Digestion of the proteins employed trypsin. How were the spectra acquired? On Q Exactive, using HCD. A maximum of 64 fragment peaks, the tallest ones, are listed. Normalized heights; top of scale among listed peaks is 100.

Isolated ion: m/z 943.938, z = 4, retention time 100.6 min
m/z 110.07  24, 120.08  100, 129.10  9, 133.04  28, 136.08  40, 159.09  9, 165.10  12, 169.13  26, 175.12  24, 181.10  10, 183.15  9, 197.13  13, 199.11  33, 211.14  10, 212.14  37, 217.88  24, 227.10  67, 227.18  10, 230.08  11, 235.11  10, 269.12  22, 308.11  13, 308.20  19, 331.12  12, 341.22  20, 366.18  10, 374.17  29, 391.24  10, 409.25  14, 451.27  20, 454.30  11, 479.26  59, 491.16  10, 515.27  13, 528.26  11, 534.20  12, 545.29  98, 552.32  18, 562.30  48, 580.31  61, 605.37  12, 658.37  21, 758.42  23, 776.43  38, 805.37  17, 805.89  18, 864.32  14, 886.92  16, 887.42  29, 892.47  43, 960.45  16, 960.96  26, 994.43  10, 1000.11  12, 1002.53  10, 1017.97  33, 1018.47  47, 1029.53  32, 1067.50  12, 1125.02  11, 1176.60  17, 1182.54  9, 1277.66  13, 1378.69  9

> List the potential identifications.
GGGPPLTPVPEFC(+57.02)TNDVDFYC(+57.02)ATTFHSFLPLC(+57.02)R (99%)

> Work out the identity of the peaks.
110.07 imm H
120.08 imm F
133.04 imm C(cam)
136.08 imm Y
169.13 int. PV-28
175.12 y1
181.10 int. TP-18
183.15 int. PL-28
197.13 int. PV
199.11 int. TP
211.14 int. PL
227.10 int. PE
230.08 int. ND
235.11 int. SF
269.12 b4
308.11 int. FC(+57.02)
308.20 int. PPL
331.12 int. TND
366.18 b5
374.17 int. PEF
409.25 int. PPLT
451.27 a6
479.26 b6
491.16 int. C(+57.02)TND
515.27 y8^2
528.26 y4-17
534.20 int. PEFC(+57.02)
545.29 y4
552.32 a7
562.30 b7-18
580.31 b7
605.37 int. PPLTPV
658.37 y5
758.42 b9-18
776.43 b9
886.92 y14^2
887.42 y14^2 isotope
892.47 y7
960.45 y15^2
960.96 y15^2 isotope
1002.53 b11
1017.97 y16^2
1018.47 y16^2 isotope
1029.53 y8
1067.50 y17^2
1125.02 y18^2
1176.60 y9
1277.66 y10
1378.69 y11

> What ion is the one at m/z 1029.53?
m/z 1029.53, ion y8, the last 8 residues (HSFLPLCR), charge 1+.

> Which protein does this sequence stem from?
Beta-1,3-glucosyltransferase (B3GLCT, Q6Y288), residues 229 to 261.